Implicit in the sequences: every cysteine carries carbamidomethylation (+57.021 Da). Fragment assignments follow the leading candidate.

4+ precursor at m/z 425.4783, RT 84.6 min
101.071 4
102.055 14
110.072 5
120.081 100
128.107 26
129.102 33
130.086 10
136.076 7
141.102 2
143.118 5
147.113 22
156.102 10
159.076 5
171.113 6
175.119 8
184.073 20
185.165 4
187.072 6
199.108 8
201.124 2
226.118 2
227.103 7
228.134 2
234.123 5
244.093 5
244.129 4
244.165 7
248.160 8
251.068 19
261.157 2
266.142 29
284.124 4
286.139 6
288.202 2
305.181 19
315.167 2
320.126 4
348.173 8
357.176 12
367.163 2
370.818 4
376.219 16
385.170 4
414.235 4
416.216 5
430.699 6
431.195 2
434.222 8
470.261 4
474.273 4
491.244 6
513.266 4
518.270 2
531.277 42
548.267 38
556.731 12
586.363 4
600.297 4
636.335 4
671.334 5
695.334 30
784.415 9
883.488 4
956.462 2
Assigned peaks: 147.113 (y1); 248.160 (y2); 305.181 (y3); 434.222 (y4); 531.277 (y5); 266.142 (y5^2+); 171.113 (b2); 286.139 (b3); 357.176 (b4); 470.261 (b5); 784.415 (b8); 883.488 (b9); 129.102 (y1-H2O); 130.086 (y1-NH3); 416.216 (y4-H2O); 513.266 (y5-H2O); 143.118 (a2); 244.093 (int GDA); 284.124 (int PEG); 315.167 (int KDA); 385.170 (int PEGT); 414.235 (int KDAV); 102.055 (E immonium)
Peptide matches: {"IGDAIKDAVEGVPEGTK": "99%"}
Modifications: none; Calculated monoisotopic mass: 1697.8836 Da; Error: +0.3 ppm; Explained intensity: 39%; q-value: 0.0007; Organism: Chlorella vulgaris; Neutral mass: 1697.884 Da; Residues whose order the peaks leave open: I1-G2, K6-A8, E10-V12

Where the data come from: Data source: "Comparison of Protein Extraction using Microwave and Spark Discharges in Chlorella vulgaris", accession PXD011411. Organism: Chlorella vulgaris. Recorded for this sample: material: whole cells; treatment: spark discharge; extract: pellet; time: directly processed. Proteins were subjected to digestion with trypsin. Acquisition details: instrument Q Exactive, fragmentation HCD.